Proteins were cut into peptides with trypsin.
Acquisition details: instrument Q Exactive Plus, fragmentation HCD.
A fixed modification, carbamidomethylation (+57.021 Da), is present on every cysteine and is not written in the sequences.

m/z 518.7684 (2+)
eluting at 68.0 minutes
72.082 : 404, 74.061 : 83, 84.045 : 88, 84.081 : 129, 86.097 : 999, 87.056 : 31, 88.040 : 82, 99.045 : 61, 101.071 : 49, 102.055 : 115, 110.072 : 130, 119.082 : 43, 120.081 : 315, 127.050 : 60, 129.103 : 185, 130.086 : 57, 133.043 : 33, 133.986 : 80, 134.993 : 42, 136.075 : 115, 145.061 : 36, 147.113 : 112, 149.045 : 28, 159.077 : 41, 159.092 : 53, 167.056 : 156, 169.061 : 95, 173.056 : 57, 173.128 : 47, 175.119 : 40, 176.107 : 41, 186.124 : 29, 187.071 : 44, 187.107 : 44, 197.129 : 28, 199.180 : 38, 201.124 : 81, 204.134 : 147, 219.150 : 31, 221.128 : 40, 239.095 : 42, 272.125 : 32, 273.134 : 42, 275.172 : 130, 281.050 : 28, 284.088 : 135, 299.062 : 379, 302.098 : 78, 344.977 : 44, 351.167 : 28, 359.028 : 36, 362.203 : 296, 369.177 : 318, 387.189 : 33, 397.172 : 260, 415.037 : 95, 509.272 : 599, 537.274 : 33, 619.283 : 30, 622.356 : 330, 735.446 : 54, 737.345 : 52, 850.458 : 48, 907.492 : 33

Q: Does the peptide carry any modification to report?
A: No reportable modification.

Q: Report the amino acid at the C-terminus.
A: Lysine [K].

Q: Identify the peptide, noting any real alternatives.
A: EGDLLFSAGK (99%)

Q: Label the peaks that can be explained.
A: imm(E-H2O) at 84.045 | imm(K-NH3) at 84.081 | imm(L/I) at 86.097 | imm(D) at 88.040 | a(1) at 102.055 | imm(F) at 120.081 | y(1)-H2O at 129.103 | y(1)-NH3 at 130.086 | int. GD-CO at 145.061 | y(1) at 147.113 | a(2) at 159.077 | b(2)-H2O at 169.061 | int. GD at 173.056 | y(2)-H2O at 186.124 | b(2) at 187.071 | y(2)-NH3 at 187.107 | y(2) at 204.134 | y(3) at 275.172 | b(3)-H2O at 284.088 | b(3) at 302.098 | y(4) at 362.203 | b(4)-H2O at 397.172 | y(5) at 509.272 | y(6) at 622.356 | y(7) at 735.446 | y(9) at 907.492

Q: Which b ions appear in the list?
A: b2 and b3.

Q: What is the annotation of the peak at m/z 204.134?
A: The annotation at m/z 204.134 is y(2), which stands for the last 2 residues (GK), charge 1+.

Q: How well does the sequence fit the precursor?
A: m/z (calc) = 518.7691; error = -1.4 ppm.

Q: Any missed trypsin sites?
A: Zero.